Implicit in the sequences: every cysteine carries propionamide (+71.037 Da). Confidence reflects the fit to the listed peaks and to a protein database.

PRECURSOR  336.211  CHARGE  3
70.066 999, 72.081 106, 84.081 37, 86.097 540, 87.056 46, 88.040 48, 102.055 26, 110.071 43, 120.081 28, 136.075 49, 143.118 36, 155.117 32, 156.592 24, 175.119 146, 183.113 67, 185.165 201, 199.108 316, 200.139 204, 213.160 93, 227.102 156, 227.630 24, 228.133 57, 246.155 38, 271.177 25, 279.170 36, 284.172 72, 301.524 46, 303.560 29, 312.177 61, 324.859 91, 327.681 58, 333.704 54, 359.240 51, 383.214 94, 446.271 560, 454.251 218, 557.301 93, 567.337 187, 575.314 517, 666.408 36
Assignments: y1 +R at 175.119, y2 +H at 312.177, y2^2+ at 156.592, y3 +A at 383.214, y4 +A at 454.251, y4^2+ at 227.630, y5 +L at 567.337, y5^2+ at 284.172, y6 +V at 666.408, y6^2+ at 333.704, b2 +NL at 228.133, a1 at 87.056, a2 at 200.139, immonium V at 72.081, immonium L/I at 86.097, immonium H at 110.071
ID: NLLVLAAHR (very high)
Chemical formula: C45H79N15O11; Calculated monoisotopic mass: 1005.6083 Da; Matched intensity: 34%; Backbone bonds with an ion: 7 of 8; From protein: Ubiquitin-like modifier-activating enzyme ATG7 (ATG7, A0AAA9T663); Position in protein: 247-255; Observed mass: 1005.611 Da

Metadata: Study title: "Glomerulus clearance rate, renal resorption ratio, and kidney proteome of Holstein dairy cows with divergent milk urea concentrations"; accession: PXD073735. organism=Bos taurus. Sample details: strain: German Holstein; material: kidney cortex and medulla; medium: total mixed ration, 15% crude protein. Proteins were cut into peptides with trypsin. Mass spectrometer: Q Exactive HF.